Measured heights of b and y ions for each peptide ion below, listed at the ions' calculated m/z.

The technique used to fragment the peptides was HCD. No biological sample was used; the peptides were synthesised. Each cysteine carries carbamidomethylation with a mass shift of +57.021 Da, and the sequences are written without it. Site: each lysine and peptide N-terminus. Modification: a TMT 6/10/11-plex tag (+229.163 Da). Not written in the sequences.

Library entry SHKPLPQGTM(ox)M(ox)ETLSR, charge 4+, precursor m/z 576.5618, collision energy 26
175.119 50 y1
262.151 100 y2
271.178 20 b3+++
303.529 20 b4+++
341.223 270 b5+++
373.574 50 b6+++
375.235 120 y3
376.684 120 y6++
406.263 320 b3++
416.261 360 b7+++
435.268 180 b8+++
450.202 430 y7++
454.790 10 b4++
468.950 210 b9+++
476.283 350 y4
500.726 180 y8++
511.332 999 b5++
517.962 290 b10+++
529.236 120 y9++
559.858 20 b6++
566.974 170 b11+++
605.325 320 y5
609.988 220 b12+++
623.887 649 b7++
641.792 260 y11++
643.671 70 b13+++
652.398 380 b8++
702.922 340 b9++
710.376 20 b15+++
746.860 20 y13++
752.361 490 y6
776.440 140 b10++
899.396 250 y7
1000.444 40 y8
1021.656 10 b5
1057.465 150 y9
1185.524 30 y10
1282.577 30 y11

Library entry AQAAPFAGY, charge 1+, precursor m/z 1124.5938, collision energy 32
182.081 10 y1
239.103 20 y2
301.207 180 b1
310.140 10 y3
429.266 500 b2
457.208 20 y4
500.303 969 b3
554.261 130 y5
571.340 999 b4
625.298 30 y6
668.393 60 b5
815.461 190 b6
886.498 120 b7
943.520 50 b8

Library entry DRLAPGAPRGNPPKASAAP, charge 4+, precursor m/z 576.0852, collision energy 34
116.071 999 y1
187.108 285 y2
251.153 143 b2++
445.588 143 b11+++
682.065 143 b16+++
696.401 285 y12++
705.744 428 b17+++
716.405 143 b12++
729.423 571 b18+++

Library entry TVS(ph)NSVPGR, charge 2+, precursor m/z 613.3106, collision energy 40
175.119 959 y1
232.140 70 y2
329.193 999 y3
331.218 430 b1
428.262 130 y4
430.286 210 b2
515.294 100 y5
629.337 150 y6
711.328 40 b4

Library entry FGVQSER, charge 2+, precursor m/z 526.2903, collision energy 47
175.119 999 y1
304.162 130 y2
377.239 240 b1
391.194 100 y3
434.260 849 b2
519.252 60 y4
533.328 629 b3
618.321 30 y5
661.387 230 b4
675.342 170 y6
748.419 50 b5

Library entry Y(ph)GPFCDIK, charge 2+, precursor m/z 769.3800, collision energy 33
376.276 589 y1
473.200 360 b1
489.360 999 y2
530.221 150 b2
533.284 20 y7++
604.387 110 y3
627.274 10 b3
764.417 130 y4
774.343 100 b4
911.486 20 y5
934.373 50 b5
1008.539 110 y6
1049.400 639 b6
1065.560 240 y7
1162.484 130 b7

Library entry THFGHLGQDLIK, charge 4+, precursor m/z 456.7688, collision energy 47
234.642 40 b2++
270.480 20 b5+++
308.176 60 b3++
327.182 10 b7+++
331.218 160 b1
336.687 90 b4++
376.276 999 y1
405.216 350 b5++
461.758 40 b6++
468.277 310 b2
489.360 330 y2
490.269 60 b7++
554.298 10 b8++
602.444 10 y3
611.812 20 b9++
615.345 170 b3
672.367 290 b4
809.426 40 b5

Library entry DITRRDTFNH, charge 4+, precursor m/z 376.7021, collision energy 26
156.077 500 y1
270.120 55 y2
291.182 37 b5+++
329.524 703 b6+++
345.197 500 b1
363.207 37 b7+++
387.204 740 y9+++
412.230 37 b8+++
417.188 37 y3
450.244 999 b9+++
458.281 55 b2
518.236 55 y4

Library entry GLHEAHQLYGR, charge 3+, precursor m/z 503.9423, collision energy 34
175.119 280 y1
232.140 70 y2
269.171 500 b3++
287.192 80 b1
333.692 579 b4++
369.211 370 b5++
387.206 569 y6++
395.204 270 y3
400.276 320 b2
422.725 220 y7++
437.740 360 b6++
501.770 350 b7++
508.288 709 y4
537.335 350 b3
555.776 90 y9++
558.312 130 b8++
636.346 999 y5
666.377 559 b4
737.414 749 b5
773.405 360 y6
844.442 250 y7
874.473 60 b6
973.485 140 y8

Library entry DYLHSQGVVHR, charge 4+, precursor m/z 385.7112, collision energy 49
156.593 90 y2++
175.119 759 y1
206.127 20 y3++
312.178 280 y2
345.197 999 b1
379.705 70 b4++
411.246 180 y3
423.221 50 b5++
487.251 10 b6++
508.260 699 b2
567.336 50 y5
621.345 500 b3
758.403 10 b4

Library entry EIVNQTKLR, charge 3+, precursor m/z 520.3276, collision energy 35
175.119 999 y1
288.203 100 y2
323.234 60 y3++
359.213 659 b1
373.758 60 y4++
437.787 70 y5++
472.297 859 b2
494.809 90 y6++
544.343 230 y7++
571.365 619 b3
600.885 529 y8++
636.390 719 b7++
645.461 60 y3
685.408 440 b4
692.932 739 b8++
746.509 80 y4
813.467 170 b5
874.567 60 y5
914.514 70 b6
988.610 200 y6
1087.678 140 y7
1200.763 50 y8

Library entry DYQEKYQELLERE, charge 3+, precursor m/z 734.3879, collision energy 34
148.060 110 y1
304.162 529 y2
345.197 859 b1
508.260 160 b2
546.288 120 y4
561.813 519 b5++
636.319 160 b3
643.345 360 b6++
659.372 320 y5
707.374 400 b7++
718.901 260 y9++
765.362 190 b4
771.896 999 b8++
783.422 210 y10++
788.415 140 y6
828.438 480 b9++
847.452 80 y11++
884.980 240 b10++
916.473 140 y7
928.983 430 y12++
949.501 270 b11++
1079.537 170 y8